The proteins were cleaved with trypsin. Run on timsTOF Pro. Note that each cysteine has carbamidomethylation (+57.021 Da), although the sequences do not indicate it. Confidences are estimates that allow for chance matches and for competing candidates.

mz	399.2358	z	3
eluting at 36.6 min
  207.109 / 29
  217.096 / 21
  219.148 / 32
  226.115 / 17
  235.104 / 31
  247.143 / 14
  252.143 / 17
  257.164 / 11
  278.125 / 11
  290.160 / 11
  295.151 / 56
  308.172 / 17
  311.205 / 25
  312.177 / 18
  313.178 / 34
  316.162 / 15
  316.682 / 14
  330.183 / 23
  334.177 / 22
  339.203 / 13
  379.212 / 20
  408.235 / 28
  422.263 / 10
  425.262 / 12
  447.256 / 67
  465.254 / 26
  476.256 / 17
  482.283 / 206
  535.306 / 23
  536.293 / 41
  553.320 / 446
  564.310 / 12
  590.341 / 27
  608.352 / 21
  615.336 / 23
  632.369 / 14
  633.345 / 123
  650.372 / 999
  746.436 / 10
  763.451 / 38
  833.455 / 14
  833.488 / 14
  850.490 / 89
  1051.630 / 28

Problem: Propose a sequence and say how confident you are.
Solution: VVFSLPAGLHR
ID confidence: secure

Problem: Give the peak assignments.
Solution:
219.15	internal VF-CO
247.14	internal VF
295.15	y_2-NH3
308.17	internal GLH
312.18	y_2
334.18	internal VFS
339.20	internal LPAG
408.24	y_3-NH3
425.26	y_3
447.26	internal VFSL
465.25	y_4-NH3
482.28	y_4
536.29	y_5-NH3
553.32	y_5
633.35	y_6-NH3
650.37	y_6
746.44	y_7-NH3
763.45	y_7
833.46	y_8-NH3
850.49	y_8

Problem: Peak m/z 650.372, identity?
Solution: m/z 650.372 is labelled y_6, which refers to the last 6 residues (PAGLHR), charge 1+.

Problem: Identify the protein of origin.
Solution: Riboflavin synthase (CCNA_00930, A0A0H3C6P4), residues 120 to 130.